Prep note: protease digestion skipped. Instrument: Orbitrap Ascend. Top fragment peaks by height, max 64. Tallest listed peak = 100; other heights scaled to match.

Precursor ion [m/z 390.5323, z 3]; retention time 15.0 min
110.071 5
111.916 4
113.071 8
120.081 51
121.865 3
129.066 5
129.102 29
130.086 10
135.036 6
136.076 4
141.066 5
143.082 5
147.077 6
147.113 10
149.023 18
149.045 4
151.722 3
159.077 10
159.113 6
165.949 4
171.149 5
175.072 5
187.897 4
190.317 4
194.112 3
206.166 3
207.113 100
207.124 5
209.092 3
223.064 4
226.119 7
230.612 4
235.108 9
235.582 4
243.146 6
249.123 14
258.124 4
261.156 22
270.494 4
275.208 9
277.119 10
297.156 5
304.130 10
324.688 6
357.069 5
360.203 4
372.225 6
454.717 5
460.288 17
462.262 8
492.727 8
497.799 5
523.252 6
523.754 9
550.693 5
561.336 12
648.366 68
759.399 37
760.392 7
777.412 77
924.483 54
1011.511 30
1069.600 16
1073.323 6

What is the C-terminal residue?
K (lysine).

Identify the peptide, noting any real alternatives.
ASSFESTANKK, 99%

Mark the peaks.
{"120.081": "imm(F)", "129.102": "y1-H2O", "130.086": "y1-NH3", "141.066": "b2-H2O", "147.077": "int SS-CO", "147.113": "y1", "159.077": "b2", "175.072": "int SS", "207.113": "int SF-CO", "235.108": "int SF", "243.146": "int NK", "249.123": "int FE-CO", "275.208": "y2", "277.119": "int FE", "324.688": "y6²⁺", "372.225": "y3-NH3", "460.288": "y4", "561.336": "y5", "648.366": "y6", "759.399": "y7-H2O", "760.392": "y7-NH3", "777.412": "y7", "924.483": "y8", "1011.511": "y9"}